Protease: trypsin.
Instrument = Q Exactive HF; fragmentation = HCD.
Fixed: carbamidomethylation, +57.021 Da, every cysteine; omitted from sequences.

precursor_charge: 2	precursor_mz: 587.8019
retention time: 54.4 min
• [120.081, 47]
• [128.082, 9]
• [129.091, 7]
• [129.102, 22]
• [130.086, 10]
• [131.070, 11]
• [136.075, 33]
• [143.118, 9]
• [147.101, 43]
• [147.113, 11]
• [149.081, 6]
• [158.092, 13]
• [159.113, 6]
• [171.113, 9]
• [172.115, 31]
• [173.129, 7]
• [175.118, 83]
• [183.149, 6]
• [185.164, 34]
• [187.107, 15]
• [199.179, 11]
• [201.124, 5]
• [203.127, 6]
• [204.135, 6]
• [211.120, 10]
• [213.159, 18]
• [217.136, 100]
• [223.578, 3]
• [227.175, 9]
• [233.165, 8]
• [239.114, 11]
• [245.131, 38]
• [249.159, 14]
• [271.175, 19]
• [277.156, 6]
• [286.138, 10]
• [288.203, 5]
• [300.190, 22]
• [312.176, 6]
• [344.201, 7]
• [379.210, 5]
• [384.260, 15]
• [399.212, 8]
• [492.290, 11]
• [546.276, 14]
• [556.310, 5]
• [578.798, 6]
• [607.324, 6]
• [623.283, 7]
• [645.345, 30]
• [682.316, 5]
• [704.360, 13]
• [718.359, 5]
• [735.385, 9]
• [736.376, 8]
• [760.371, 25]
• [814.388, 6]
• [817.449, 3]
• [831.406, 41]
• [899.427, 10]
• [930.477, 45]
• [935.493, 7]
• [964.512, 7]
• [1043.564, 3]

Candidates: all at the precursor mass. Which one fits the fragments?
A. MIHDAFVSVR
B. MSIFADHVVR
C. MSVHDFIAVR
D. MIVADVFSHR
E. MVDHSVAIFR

MIVADVFSHR, labeled D. Matched b and y ions by option: 5 for A, 2 for B, 2 for C, 11 for D and 2 for E.

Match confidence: firm, 99%
Assignments: F immonium at 120.081 | internal VA-CO at 143.118 | y1-NH3+ at 158.092 | internal VA at 171.113 | y1+ at 175.118 | internal IV-CO at 185.164 | internal IV at 213.159 | a2+ at 217.136 | b2+ at 245.131 | internal VAD at 286.138 | y2+ at 312.176 | b3+ at 344.201 | y3+ at 399.212 | y4+ at 546.276 | prec-H2O++ at 578.798 | y5+ at 645.345 | y6+ at 760.371 | y7-NH3+ at 814.388 | y7+ at 831.406 | y8+ at 930.477 | y9+ at 1043.564